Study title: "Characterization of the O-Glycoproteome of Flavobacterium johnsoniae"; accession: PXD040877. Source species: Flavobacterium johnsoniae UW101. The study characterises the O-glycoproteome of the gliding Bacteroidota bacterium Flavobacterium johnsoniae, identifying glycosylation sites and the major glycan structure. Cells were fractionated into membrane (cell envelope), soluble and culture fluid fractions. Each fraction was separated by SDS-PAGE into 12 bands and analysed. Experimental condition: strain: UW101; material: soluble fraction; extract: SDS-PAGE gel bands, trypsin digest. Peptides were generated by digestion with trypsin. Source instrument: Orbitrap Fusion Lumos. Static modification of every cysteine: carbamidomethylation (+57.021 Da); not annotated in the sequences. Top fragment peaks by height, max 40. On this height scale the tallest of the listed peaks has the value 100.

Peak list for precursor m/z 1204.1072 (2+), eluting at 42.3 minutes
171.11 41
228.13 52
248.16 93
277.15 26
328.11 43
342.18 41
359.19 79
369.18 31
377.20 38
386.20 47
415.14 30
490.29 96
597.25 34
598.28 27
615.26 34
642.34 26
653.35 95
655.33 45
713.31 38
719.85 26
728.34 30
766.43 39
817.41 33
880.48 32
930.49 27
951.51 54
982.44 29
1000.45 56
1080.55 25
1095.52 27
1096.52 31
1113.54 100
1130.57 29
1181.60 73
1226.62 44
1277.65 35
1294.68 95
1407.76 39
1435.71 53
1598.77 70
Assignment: (ac)-KTNPDDSSLILTEANLYLETK (confidence 90%)
Modifications: acetylation on the N-terminus | Chemical formula: C105H171N25O39 | Explained intensity: 82% | Backbone bonds with an ion: 15 of 20 | Protein: Tetratricopeptide TPR_2 repeat protein (Fjoh_2585, A5FGQ1) | Protein's organism: Flavobacterium johnsoniae | Precursor neutral mass: 2406.200 Da
Matched peaks:
171.11	b1
228.13	int NL
248.16	y2
277.15	int LY
328.11	int PDD
359.19	y3-H2O
369.18	b3-NH3
377.20	y3
386.20	b3
415.14	int PDDS
490.29	y4
598.28	b5
615.26	int PDDSSL
653.35	y5
655.33	b12-H2O++
713.31	b6
719.85	b13-H2O++
766.43	y6
880.48	y7
951.51	y8
982.44	b9-H2O
1000.45	b9
1080.55	y9
1095.52	b10-H2O
1096.52	b10-H2O isotope
1113.54	b10
1181.60	y10
1226.62	b11
1277.65	y11-NH3
1294.68	y11
1407.76	y12